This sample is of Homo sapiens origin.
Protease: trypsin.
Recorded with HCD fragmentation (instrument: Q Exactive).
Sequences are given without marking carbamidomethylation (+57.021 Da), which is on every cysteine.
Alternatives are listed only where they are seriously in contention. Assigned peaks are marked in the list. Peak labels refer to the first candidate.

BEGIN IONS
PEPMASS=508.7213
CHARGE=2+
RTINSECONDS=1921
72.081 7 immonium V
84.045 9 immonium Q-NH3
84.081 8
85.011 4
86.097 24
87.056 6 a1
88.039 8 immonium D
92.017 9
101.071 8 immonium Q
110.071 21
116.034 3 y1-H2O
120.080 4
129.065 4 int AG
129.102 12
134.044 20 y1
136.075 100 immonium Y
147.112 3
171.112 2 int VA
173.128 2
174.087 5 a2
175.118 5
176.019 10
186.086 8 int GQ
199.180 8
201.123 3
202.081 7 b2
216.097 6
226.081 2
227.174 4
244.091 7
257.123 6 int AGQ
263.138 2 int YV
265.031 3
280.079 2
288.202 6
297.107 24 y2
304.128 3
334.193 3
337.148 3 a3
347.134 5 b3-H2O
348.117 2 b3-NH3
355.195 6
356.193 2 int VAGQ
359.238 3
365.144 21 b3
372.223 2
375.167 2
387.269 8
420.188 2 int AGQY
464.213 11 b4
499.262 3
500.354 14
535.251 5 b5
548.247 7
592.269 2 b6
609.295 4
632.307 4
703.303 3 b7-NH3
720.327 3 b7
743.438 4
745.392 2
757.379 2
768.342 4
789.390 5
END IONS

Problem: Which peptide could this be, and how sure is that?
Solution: NSYVAGQYD, probability 0.99

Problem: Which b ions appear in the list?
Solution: b2, b3, b4, b5, b6 and b7.

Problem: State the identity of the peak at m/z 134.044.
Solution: Peak m/z 134.044 -> y1: the last residue (D), charge 1+.

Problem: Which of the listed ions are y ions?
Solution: y1 and y2.

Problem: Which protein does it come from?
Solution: Glucose-6-phosphate 1-dehydrogenase (G6PD, P11413), residues 105 to 113.